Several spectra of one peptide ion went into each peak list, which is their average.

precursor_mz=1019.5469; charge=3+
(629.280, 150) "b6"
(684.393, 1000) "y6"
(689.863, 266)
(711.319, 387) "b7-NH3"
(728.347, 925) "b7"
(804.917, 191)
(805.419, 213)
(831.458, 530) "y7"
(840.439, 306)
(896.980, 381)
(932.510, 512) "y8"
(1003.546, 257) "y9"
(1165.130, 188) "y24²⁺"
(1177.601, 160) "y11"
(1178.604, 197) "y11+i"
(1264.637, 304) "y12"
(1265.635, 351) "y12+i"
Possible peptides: {"TNEIGNVPTLLIGSAAGAISSSATFPLEVAR": "90%"}
PTMs: none
Order not fixed by the main ion series: T1-N6, P8-I19, P26-R31

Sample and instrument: Species sampled: Zea mays. The peptide ions were fragmented by CID.